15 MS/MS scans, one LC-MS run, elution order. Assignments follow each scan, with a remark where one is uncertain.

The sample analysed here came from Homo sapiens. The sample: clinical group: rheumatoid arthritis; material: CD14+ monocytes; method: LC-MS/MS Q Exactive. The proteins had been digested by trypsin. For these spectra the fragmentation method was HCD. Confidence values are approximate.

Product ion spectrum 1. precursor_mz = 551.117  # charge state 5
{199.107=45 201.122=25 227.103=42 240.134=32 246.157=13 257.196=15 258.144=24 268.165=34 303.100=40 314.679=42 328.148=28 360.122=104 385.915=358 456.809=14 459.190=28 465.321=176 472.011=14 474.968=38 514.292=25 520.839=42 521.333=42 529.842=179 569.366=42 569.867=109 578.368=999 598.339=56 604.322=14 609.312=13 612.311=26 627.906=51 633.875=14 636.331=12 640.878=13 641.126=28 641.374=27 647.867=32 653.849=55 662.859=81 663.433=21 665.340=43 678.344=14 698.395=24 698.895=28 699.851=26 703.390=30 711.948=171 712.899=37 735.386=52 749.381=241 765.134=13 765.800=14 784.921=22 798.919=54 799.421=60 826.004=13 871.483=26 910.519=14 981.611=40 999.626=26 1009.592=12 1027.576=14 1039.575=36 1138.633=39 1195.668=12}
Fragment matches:
- 578.368: y9++
- 385.915: y9+++
- 749.381: b13++
- 529.842: y8++
- 465.321: y7++
- 711.948: y12++
- 360.122: b3+
- 799.421: b14++ isotope
- 798.919: b14++
- 627.906: y10++
- 199.107: int(PE-CO)
- 665.340: b11++
- 569.366: y9-H2O++
- 521.333: y8-NH3++
- 520.839: y8-H2O++
- 227.103: int(PE)
- 303.100: b2+
- 474.968: y12+++
- 268.165: int(VPA)
- 240.134: int(EK-H2O)
- 459.190: b4+
- 328.148: int(PET)
- 258.144: int(EK)
- 257.196: int(KK)
- 456.809: y7-NH3++
- 826.004: y14++
- 765.134: y19+++
Peptide: [Acetyl]-MEGVEEKKKEVPAVPETLKKKRR
Probability: 90%
Chemical formula: C120H211N35O36S; Monoisotopic mass: 2750.5477 Da

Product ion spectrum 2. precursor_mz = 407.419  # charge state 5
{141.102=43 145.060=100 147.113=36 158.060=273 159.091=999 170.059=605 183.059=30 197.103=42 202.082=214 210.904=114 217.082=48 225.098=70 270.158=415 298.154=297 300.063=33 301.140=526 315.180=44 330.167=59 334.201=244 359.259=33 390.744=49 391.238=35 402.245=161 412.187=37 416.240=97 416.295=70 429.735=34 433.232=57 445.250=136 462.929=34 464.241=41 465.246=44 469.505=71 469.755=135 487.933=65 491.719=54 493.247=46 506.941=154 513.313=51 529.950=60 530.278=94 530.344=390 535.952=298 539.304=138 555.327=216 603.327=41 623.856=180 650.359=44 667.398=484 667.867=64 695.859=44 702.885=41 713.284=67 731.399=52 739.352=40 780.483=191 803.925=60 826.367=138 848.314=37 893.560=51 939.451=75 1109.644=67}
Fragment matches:
- 159.091: immonium W
- 667.398: y5+
- 530.344: y4+
- 535.952: y15+++
- 334.201: y5++
- 555.327: y9++
- 202.082: int(SGG)
- 780.483: y6+
- 623.856: y10++
- 506.941: y14+++
- 445.250: y11+++
- 145.060: int(SG)
- 416.240: y10+++
- 225.098: int(SH)
- 416.295: y3+
- 1109.644: y9+
- 487.933: y13+++
- 330.167: int(SEL)
- 731.399: y13++
- 893.560: y7+
- 513.313: y4-NH3+
- 390.744: y6++
- 217.082: int(SE)
- 315.180: int(WK)
- 197.103: int(SH-CO)
- 702.885: y12++
- 147.113: y1+
Peptide: [Acetyl]-AWKSGGASHSELIHNLRK
Probability: 99%
Chemical formula: C89H141N29O26; Monoisotopic mass: 2032.0603 Da

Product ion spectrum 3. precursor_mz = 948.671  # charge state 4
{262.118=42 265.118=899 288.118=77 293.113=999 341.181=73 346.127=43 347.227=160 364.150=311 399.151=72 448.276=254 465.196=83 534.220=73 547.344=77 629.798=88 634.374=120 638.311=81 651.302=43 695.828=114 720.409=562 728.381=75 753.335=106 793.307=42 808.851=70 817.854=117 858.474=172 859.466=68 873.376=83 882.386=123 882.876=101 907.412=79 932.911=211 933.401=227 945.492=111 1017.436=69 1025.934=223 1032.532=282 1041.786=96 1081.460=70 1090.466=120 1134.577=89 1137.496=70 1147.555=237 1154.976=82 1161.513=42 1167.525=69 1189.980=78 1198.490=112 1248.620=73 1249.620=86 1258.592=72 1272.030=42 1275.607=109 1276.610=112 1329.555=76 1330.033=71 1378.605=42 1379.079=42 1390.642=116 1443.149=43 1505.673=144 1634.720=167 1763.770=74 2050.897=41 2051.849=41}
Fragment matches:
- 293.113: b2+
- 265.118: a2+
- 364.150: b3+
- 1032.532: y10+
- 448.276: y4+
- 1147.555: y11+
- 1025.934: y19++
- 932.911: y17++
- 858.474: y8+
- 1634.720: y15+
- 347.227: y3+
- 1505.673: y14+
- 882.386: y16++
- 1090.466: y20++
- 634.374: y6+
- 817.854: y15++
- 1390.642: y13+
- 695.828: y13++
- 1198.490: y22++
- 1276.610: y12+ isotope
- 945.492: y9+
- 1275.607: y12+
- 753.335: y14++
- 1134.577: b10+
- 629.798: y12-NH3++
- 1249.620: b11+ isotope
- 465.196: b4+
- 873.376: y16-H2O++
- 1154.976: y21++
- 638.311: y12++
- 907.412: b8+
- 1189.980: y22-NH3++
- 547.344: y5+
- 288.118: int(GET)
- 1763.770: y16+
- 534.220: b5-H2O+
- 1248.620: b11+
- 1258.592: y12-NH3+
- 808.851: y15-H2O++
- 1081.460: y20-H2O++
- 1017.436: y19-NH3++
- 651.302: b6+
- 346.127: int(SEE)
- 262.118: int(NF)
- 1378.605: y25++
- 1272.030: y23++
- 2050.897: y19+
Peptide: YEATSVQQKVNFSEEGETEEDDQDSSHSSVTTVK with an M+1 precursor
Probability: 80%
Other contenders: YEATSVQQKVN[Deamidated]FSEEGETEEDDQDSSHSSVTTVK - 10%

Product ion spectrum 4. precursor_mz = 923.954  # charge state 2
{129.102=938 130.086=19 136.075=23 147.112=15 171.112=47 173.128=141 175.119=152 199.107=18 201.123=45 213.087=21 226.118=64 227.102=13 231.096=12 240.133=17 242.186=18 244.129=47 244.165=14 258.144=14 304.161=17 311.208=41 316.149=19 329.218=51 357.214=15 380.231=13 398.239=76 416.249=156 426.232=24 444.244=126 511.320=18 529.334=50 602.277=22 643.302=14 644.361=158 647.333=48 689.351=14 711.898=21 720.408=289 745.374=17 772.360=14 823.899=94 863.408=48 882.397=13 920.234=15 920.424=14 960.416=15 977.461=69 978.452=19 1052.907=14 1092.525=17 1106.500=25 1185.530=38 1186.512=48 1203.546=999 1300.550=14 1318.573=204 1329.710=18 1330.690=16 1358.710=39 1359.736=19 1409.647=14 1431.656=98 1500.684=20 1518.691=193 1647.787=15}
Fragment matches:
- 1203.546: y10+
- 1318.573: y11+
- 1518.691: y13+
- 644.361: b6+
- 416.249: b4+
- 175.119: y1+
- 173.128: a2+
- 444.244: int(KSLD)
- 1431.656: y12+
- 823.899: y14++
- 398.239: b4-H2O+
- 977.461: y8+
- 329.218: b3+
- 529.334: b5+
- 1186.512: y10-NH3+
- 647.333: y5+
- 863.408: y7+
- 201.123: b2+
- 311.208: b3-H2O+
- 1185.530: y10-H2O+
- 1106.500: y9+
- 602.277: y10++
- 213.087: int(DP)
- 1500.684: y13-H2O+
- 316.149: int(SLD)
- 242.186: int(LK)
- 199.107: int(PE-CO)
- 511.320: b5-H2O+
- 304.161: y2+
- 227.102: int(PE)
- 231.096: int(ET)
Peptide: SLKSLDPENSETELER
Probability: 99%
Chemical formula: C76H127N21O32; Monoisotopic mass: 1845.8956 Da

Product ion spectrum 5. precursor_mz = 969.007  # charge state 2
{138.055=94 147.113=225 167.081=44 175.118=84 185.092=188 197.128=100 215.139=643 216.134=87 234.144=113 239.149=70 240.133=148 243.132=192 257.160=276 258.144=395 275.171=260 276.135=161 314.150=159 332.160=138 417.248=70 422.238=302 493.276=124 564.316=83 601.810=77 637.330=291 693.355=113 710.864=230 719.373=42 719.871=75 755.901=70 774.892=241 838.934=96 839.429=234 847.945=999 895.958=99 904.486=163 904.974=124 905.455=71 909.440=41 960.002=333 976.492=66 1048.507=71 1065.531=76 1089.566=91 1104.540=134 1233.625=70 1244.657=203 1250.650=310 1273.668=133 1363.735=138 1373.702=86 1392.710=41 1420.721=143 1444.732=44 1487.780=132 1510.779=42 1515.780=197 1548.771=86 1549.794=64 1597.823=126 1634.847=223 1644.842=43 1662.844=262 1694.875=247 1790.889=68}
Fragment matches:
- 847.945: y15++
- 215.139: a2+
- 258.144: y2-NH3+
- 960.002: precursor-H2O++
- 1250.650: y11+
- 422.238: y3+
- 257.160: y2-H2O+
- 1662.844: b15+
- 275.171: y2+
- 1694.875: y15+
- 839.429: y15-NH3++
- 147.113: y1+
- 1634.847: a15+
- 1244.657: b11+
- 1515.780: b14+
- 243.132: b2+
- 185.092: int(PS)
- 904.486: y16++
- 276.135: int(FQ)
- 314.150: int(PSF-H2O)
- 1363.735: y12+
- 332.160: int(PSF)
- 1487.780: a14+
- 1597.823: y14+
- 493.276: y4+
- 693.355: y6+
- 895.958: b16++
- 838.934: y15-H2O++
- 1373.702: b12+
- 564.316: y5+
- 1065.531: y9+
- 1048.507: y9-NH3+
- 1233.625: y11-NH3+
- 755.901: y13++
- 1790.889: b16+
- 167.081: int(PS-H2O)
- 1444.732: b13+
- 1644.842: b15-H2O+
- 1510.779: y13+
- 909.440: y8+
Peptide: ELPSFLGKRTDEAAFQK
Probability: 99%
Chemical formula: C87H137N23O27; Monoisotopic mass: 1936.0054 Da

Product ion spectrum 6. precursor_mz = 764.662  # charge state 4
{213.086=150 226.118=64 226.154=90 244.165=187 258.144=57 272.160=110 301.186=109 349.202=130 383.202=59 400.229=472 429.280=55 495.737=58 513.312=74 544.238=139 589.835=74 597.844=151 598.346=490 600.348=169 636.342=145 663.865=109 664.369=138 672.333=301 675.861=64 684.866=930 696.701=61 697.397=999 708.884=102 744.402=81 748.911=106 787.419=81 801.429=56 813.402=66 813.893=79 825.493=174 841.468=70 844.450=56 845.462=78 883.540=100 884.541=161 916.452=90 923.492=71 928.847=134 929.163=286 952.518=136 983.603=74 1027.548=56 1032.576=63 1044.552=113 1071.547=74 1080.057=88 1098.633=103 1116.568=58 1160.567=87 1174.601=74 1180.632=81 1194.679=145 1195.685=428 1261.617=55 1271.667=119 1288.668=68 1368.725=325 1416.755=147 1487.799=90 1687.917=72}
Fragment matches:
- 697.397: y7+
- 684.866: y13++
- 400.229: y4+
- 1368.725: y13+
- 672.333: int(PPFSDK)
- 244.165: a3+
- 825.493: y8+
- 600.348: y6+
- 636.342: y12++
- 544.238: int(PPFSD)
- 952.518: y26+++
- 349.202: y7++
- 1271.667: y12+
- 272.160: b3+
- 748.911: y14++
- 226.154: int(KP)
- 916.452: b8+
- 1160.567: b10+
- 787.419: b7+
- 1174.601: y11+
- 513.312: y5+
- 1687.917: b15+
- 923.492: y9-NH3+
- 841.468: y16++
- 226.118: int(PAG)
- 675.861: y13-H2O++
- 383.202: y4-NH3+
- 844.450: b15++
- 1027.548: y10+
- 1261.617: b11+
Peptide: SLAPFDREPFTLGKKPPFSDKPSIPAGR
Probability: 99%
Chemical formula: C141H219N37O39; Monoisotopic mass: 3054.6291 Da

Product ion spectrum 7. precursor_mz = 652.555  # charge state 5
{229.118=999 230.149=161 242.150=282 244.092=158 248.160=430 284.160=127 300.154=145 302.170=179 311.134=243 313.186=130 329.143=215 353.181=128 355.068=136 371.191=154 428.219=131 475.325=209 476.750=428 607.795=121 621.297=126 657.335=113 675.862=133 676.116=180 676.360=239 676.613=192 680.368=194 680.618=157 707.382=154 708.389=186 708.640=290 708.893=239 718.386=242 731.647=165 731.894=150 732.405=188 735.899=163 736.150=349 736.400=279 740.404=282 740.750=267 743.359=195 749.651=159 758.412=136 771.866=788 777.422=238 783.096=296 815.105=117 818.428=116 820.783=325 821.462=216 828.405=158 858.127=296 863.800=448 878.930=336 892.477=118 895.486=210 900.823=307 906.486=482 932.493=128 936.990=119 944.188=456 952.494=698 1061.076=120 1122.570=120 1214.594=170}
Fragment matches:
- 229.118: b2+
- 906.486: y23+++
- 944.188: y24+++
- 863.800: y22+++
- 248.160: y2+
- 820.783: y21+++
- 783.096: y20+++
- 740.404: y19+++
- 311.134: int(EAQ-H2O)
- 329.143: int(EAQ)
- 475.325: y4+
- 230.149: y2-H2O+
- 707.382: b12++
- 371.191: int(LQE)
- 300.154: b3+
- 428.219: b4+
- 313.186: int(AQL)
- 353.181: int(LQE-H2O)
Peptide: VEAQLQELQVKFNEGERVRTELADKVTK with an M+1 precursor
Probability: 85%
Chemical formula: C141H237N41O47; Monoisotopic mass: 3256.7416 Da

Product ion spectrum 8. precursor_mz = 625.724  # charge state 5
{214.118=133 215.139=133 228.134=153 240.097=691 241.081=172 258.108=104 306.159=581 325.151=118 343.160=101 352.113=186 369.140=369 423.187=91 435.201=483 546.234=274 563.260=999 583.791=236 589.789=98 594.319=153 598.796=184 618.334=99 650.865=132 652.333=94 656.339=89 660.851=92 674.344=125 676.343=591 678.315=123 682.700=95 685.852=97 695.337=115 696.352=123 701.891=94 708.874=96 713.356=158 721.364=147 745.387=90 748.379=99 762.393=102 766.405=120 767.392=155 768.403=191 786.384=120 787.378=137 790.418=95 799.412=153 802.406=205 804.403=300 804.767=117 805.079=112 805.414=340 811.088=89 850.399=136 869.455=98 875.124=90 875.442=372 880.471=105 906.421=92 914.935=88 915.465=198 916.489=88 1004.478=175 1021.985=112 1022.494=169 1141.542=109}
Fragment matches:
- 563.260: y4+
- 240.097: b2-H2O+
- 676.343: y5+
- 306.159: y2+
- 435.201: y3+
- 875.442: y7+
- 369.140: b3-H2O+
- 804.403: y6+
- 546.234: y4-NH3+
- 1004.478: y8+
- 241.081: b2-NH3+
- 1022.494: y17++ isotope
- 713.356: b6+
- 228.134: int(NI)
- 721.364: y12++
- 787.378: y6-NH3+
- 850.399: y14++
- 214.118: int(VN)
- 215.139: int(TL)
- 786.384: y6-H2O+
- 325.151: int(EVN-H2O)
- 804.767: y20+++
- 695.337: b6-H2O+
- 1021.985: y17++
- 1141.542: y9+
- 880.471: y22+++
- 258.108: b2+
- 343.160: int(EVN)
- 869.455: b15-NH3++
- 685.852: y11++
- 906.421: y15-NH3++
- 914.935: y15++
Peptide: EQEVNILKKTLEEEAKTHEAQIQEMR
Probability: 99%
Chemical formula: C132H222N38O47S; Monoisotopic mass: 3123.5870 Da

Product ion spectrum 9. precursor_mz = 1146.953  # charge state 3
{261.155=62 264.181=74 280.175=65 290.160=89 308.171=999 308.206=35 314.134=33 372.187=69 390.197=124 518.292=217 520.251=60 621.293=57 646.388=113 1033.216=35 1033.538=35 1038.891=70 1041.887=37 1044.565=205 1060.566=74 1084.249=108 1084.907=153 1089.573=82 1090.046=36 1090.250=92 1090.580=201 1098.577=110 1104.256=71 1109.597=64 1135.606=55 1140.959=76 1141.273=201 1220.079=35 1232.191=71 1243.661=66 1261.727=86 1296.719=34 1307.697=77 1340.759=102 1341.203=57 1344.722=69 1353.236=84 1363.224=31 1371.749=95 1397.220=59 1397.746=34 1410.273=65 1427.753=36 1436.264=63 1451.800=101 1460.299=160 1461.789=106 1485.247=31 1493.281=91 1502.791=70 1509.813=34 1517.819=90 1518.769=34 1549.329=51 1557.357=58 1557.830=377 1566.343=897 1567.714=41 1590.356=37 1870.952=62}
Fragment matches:
- 308.171: b3+
- 1566.343: y26++
- 1557.830: y26-NH3++
- 518.292: y4+
- 1044.565: y26+++
- 1090.580: y27+++ isotope
- 1141.273: precursor-NH3+++
- 1460.299: y24++
- 390.197: y3+
- 646.388: y5+
- 1451.800: y24-NH3++
- 1090.250: y27+++
- 1517.819: y25++
- 290.160: b3-H2O+
- 1261.727: y10+
- 1353.236: y22++
- 1089.573: b19++
- 1140.959: precursor-H2O+++
- 1232.191: y20++
- 1344.722: y22-NH3++
- 372.187: y3-H2O+
- 280.175: a3+
- 261.155: y2+
- 520.251: b5+
- 1397.220: b24++
- 1557.357: y26-H2O++
- 621.293: b6+
- 314.134: int(PDT)
Peptide: LGHPDTLNQGEFKELVRKDLQNFLKKENK
Probability: 90%
Chemical formula: C153H248N44O46; Monoisotopic mass: 3437.8419 Da

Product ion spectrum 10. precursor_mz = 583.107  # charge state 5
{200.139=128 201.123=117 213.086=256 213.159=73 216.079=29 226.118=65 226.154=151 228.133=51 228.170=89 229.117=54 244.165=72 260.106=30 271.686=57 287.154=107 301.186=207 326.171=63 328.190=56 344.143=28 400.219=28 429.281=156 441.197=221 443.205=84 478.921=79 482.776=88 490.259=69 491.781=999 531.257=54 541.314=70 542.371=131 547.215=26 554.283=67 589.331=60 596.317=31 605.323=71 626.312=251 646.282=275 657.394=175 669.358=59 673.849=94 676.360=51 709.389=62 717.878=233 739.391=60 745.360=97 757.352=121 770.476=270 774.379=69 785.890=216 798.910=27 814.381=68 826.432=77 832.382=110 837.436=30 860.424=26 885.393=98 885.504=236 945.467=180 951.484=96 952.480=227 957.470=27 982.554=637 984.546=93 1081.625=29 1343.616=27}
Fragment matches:
- 491.781: y9++
- 982.554: y9+
- 646.282: b6+
- 770.476: y7+
- 213.086: int(PD)
- 626.312: int(PKVEGD)
- 885.504: y8+
- 441.197: int(PDLD)
- 785.890: b15++
- 301.186: y3+
- 945.467: b9+
- 657.394: y6+
- 429.281: y4+
- 226.154: y2-H2O+
- 200.139: int(QV-CO)
- 201.123: int(SL)
- 832.382: b8+
- 745.360: b7+
- 228.170: b2+
- 482.776: y9-H2O++
- 244.165: y2+
- 541.314: y10++
- 814.381: b8-H2O+
- 554.283: int(PDLDI)
- 326.171: int(PDL)
- 271.686: y5++
- 328.190: y9+++
- 531.257: b5+
- 229.117: int(VE)
- 228.133: int(QV)
- 260.106: int(MQ)
- 1081.625: y10+
- 400.219: b4+
- 344.143: int(DLD)
Peptide: VKGDMDVSLPKVEGDMQVPDLDIKGPK with an M+1 precursor
Probability: 90%
Chemical formula: C126H212N32O42S2; Monoisotopic mass: 2909.4878 Da

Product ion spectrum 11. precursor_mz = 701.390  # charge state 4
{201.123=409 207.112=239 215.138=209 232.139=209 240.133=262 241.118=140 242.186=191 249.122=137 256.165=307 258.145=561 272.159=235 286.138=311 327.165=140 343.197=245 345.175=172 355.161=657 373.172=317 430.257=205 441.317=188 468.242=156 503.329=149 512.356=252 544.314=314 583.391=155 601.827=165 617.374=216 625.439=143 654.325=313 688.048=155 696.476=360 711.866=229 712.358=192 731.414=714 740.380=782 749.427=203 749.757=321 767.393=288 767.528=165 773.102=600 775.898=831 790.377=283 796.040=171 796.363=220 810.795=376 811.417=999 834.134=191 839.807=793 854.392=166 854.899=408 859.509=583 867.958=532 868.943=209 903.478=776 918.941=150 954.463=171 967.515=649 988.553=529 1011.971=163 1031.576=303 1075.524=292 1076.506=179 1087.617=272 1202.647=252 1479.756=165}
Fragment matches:
- 811.417: y15++
- 775.898: y14++
- 839.807: y24+++
- 740.380: y13++
- 903.478: y17++
- 731.414: y6+
- 355.161: b4-H2O+
- 967.515: y18++
- 773.102: y22+++
- 859.509: y7+
- 258.145: a3+
- 867.958: y16++
- 988.553: y8+
- 201.123: int(LS)
- 810.795: y23+++
- 749.757: y21+++ isotope
- 373.172: b4+
- 544.314: y9++
- 286.138: b3+
- 256.165: int(LAA)
- 1031.576: y19++
- 767.393: y14-NH3++
- 1087.617: y9+
- 1202.647: y10+
- 343.197: int(SLAA)
- 272.159: int(SLA)
- 711.866: y12++
- 617.374: y5+
- 430.257: y7++
- 749.427: y21+++
- 242.186: y2-H2O+
- 441.317: int(ALKK)
- 345.175: a4+
- 601.827: y10++
- 1479.756: y13+
- 468.242: b5-H2O+
- 688.048: y19+++
- 503.329: y4+
Peptide: N[Deamidated]GLSLAALKKALAAGGYDVEKNNSRIK
Probability: 99%
Chemical formula: C122H208N36O39; Monoisotopic mass: 2801.5399 Da

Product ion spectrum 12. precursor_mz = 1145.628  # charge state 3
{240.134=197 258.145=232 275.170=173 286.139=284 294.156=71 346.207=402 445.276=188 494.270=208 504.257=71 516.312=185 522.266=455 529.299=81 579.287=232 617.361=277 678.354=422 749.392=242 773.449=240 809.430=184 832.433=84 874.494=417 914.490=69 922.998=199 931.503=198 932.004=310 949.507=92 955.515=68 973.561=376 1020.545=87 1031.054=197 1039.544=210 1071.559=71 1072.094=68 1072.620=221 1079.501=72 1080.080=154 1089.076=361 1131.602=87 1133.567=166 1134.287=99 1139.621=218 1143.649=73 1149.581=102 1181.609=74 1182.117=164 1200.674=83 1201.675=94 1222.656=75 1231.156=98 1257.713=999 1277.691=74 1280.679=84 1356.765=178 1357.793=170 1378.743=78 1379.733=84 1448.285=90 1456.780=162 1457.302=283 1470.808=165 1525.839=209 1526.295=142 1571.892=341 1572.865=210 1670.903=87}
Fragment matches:
- 1257.713: y14+
- 522.266: b5+
- 678.354: b7+
- 874.494: y9+
- 346.207: y3+
- 973.561: y10+
- 1089.076: b21++
- 1571.892: y17+
- 932.004: b18++
- 286.139: b3+
- 617.361: y6+
- 749.392: b8+
- 773.449: y8+
- 579.287: b6+
- 258.145: a3+
- 1072.620: y11+
- 1139.621: precursor-NH3+++
- 1039.544: b20++
- 494.270: a5+
- 922.998: b18-H2O++
- 931.503: b10-H2O+
- 445.276: y4+
- 516.312: y5+
- 809.430: b16-H2O++
- 1356.765: y15+
- 275.170: y2+
- 1470.808: y16+
- 1182.117: b24++ isotope
- 1456.780: y30++
- 1080.080: b21-H2O++
- 1149.581: b12+
- 1231.156: b25++
- 1201.675: y13+ isotope
- 949.507: b10+
- 1448.285: y30-NH3++
- 1020.545: b11+
- 1280.679: b26++
- 832.433: b9-H2O+
- 1200.674: y13+
- 1378.743: b14+
- 1222.656: b25-NH3++
- 1181.609: b24++
- 1277.691: b13+
- 294.156: int(VHG)
- 504.257: b5-H2O+
- 955.515: y20-H2O++
Peptide: EGVVHGVATVAEKTKEQVTNVGGAVVTGVTAVAQK with an M+1 precursor
Probability: 90%
Chemical formula: C148H253N43O50; Monoisotopic mass: 3432.8576 Da

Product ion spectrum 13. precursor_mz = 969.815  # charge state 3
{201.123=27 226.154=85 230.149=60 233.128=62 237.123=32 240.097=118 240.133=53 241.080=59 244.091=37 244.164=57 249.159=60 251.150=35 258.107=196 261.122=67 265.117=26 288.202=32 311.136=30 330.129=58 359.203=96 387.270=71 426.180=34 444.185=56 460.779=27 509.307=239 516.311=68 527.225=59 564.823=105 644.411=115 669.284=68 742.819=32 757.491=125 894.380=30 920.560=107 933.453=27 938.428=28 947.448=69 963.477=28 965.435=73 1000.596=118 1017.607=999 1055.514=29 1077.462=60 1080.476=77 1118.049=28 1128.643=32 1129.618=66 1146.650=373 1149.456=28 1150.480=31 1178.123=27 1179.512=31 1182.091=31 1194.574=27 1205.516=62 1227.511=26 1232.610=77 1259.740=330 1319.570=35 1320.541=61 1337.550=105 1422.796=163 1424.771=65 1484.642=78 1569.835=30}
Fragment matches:
- 1017.607: y8+
- 1146.650: y9+
- 1259.740: y10+
- 509.307: y8++
- 258.107: b2+
- 1422.796: y11+
- 757.491: y6+
- 240.097: b2-H2O+
- 1000.596: y8-NH3+
- 644.411: y5+
- 920.560: y7+
- 1337.550: b10+
- 564.823: y9-H2O++
- 1484.642: b11+
- 965.435: b7+
- 387.270: y3+
- 669.284: b10++
- 516.311: y4+
- 261.122: int(PY)
- 1129.618: y9-NH3+
- 1205.516: b9-H2O+
- 233.128: int(PY-CO)
- 1320.541: b10-NH3+
- 230.149: int(TK)
- 1077.462: b8-NH3+
- 241.080: b2-NH3+
- 527.225: b4-H2O+
- 444.185: b3+
- 244.091: int(EN)
- 1319.570: b10-H2O+
- 426.180: b3-H2O+
- 288.202: y2+
- 742.819: b11++
- 1128.643: y9-H2O+
- 311.136: int(FY)
- 963.477: precursor-H2O+++
- 460.779: y7++
Peptide: EQWTKYEEENFYLEPYLKEVIR with an M+1 precursor
Probability: 85%
Chemical formula: C136H196N30O41; Monoisotopic mass: 2905.4174 Da

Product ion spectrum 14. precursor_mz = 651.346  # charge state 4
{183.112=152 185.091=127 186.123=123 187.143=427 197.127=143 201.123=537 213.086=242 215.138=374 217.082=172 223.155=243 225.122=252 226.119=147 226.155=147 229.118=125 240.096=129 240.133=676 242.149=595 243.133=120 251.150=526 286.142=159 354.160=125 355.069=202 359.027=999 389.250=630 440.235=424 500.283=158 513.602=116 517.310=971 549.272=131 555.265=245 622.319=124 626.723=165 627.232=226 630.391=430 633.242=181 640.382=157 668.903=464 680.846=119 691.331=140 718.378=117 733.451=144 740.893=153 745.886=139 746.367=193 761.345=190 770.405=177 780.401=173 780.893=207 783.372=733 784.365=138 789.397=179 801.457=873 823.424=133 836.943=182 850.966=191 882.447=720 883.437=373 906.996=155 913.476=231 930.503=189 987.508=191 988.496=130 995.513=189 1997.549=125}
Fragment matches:
- 517.310: y4+
- 801.457: y7+
- 240.133: b2-H2O+
- 389.250: y3+
- 630.391: y5+
- 913.476: y8-NH3+
- 987.508: b8+
- 761.345: b6+
- 930.503: y8+
- 836.943: b14++
- 633.242: b5+
- 780.401: b13++
- 500.283: y4-NH3+
- 185.091: b3-H2O++
- 186.123: y3-H2O++
Peptide: KEEMDKLLDKISELEGNLQTLR
Probability: 90%
Chemical formula: C111H192N30O39S; Monoisotopic mass: 2601.3684 Da

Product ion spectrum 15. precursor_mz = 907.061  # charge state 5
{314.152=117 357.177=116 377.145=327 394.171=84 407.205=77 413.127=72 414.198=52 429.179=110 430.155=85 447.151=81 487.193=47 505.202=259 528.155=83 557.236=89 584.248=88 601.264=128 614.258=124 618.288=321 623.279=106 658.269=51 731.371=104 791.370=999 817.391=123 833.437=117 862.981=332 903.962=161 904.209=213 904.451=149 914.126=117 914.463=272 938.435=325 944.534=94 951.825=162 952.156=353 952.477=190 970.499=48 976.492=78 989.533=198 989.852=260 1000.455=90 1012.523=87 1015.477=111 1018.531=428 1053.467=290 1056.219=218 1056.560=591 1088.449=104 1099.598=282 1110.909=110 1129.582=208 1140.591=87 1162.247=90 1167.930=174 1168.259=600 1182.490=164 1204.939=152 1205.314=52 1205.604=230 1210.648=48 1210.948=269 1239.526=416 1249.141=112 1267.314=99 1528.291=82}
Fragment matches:
- 1168.259: y31+++ isotope
- 1056.560: y28+++ isotope
- 1018.531: y27+++
- 952.156: y25+++ isotope
- 862.981: y15++
- 377.145: b3+
- 618.288: b5+
- 914.463: y24+++ isotope
- 505.202: b4+
- 1056.219: y28+++
- 1129.582: y30+++
- 989.533: y26+++
- 1167.930: y31+++
- 951.825: y25+++
- 601.264: b5-NH3+
- 914.126: y24+++
- 357.177: int(IQD)
- 1249.141: y22++
- 731.371: b6+
- 1267.314: y34+++
- 944.534: y8+
- 1012.523: b9-NH3+
- 976.492: y17-NH3++
- 414.198: int(GIQD)
- 487.193: b4-H2O+
Peptide: NDFQLIGIQDGYLSLLQDSGEVREDLRLPEGDLGKEIEQK with an M+1 precursor
Probability: 40%
Other contenders: NDFQLIGIQ[Deamidated]DGYLSLLQDSGEVREDLRLPEGDLGKEIEQK - 25%; NDFQLIGIQDGYLSLLQ[Deamidated]DSGEVREDLRLPEGDLGKEIEQK - 20%